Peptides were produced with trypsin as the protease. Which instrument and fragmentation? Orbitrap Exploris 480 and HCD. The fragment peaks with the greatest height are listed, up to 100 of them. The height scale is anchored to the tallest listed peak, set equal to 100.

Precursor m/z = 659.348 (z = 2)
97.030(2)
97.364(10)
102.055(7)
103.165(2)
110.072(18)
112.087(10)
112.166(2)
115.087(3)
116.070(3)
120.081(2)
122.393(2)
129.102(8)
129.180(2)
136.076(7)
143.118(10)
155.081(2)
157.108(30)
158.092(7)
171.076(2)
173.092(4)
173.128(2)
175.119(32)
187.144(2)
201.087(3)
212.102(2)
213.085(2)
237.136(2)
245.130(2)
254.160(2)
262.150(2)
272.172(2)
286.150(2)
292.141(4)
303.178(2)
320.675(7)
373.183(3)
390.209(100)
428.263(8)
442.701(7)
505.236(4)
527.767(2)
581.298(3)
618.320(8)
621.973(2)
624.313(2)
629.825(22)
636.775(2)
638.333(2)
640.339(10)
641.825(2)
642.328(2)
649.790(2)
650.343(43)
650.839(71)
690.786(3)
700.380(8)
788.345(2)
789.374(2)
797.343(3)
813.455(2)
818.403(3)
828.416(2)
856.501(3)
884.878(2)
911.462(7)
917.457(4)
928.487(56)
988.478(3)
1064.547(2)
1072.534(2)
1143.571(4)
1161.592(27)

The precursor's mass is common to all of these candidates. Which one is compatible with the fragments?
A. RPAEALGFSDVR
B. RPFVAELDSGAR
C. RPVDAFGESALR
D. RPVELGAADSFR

Option: B; peptide: RPFVAELDSGAR.

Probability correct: 99%
Ion assignments: y4 = 390.209, precursor-NH3²⁺ = 650.839, b8 = 928.487, precursor-H2O²⁺ = 650.343, y1 = 175.119, y1-H2O = 157.108, y11 = 1161.592, Imm-R-NH3 = 112.087, b6 = 700.380, y6 = 618.320, Imm-E = 102.055, y1-NH3 = 158.092, b8-NH3 = 911.462, b11 = 1143.571, y9 = 917.457, y5 = 505.236, internal-AE-CO = 173.092, y8 = 818.403, y11²⁺ = 581.298, y4-NH3 = 373.183, internal-AE = 201.087, b2-NH3 = 237.136, b10 = 1072.534, b2 = 254.160, b7 = 813.455, y10 = 1064.547, b10-H2O²⁺ = 527.767, y3 = 303.178, Imm-F = 120.081, y3-NH3 = 286.150, internal-PF = 245.130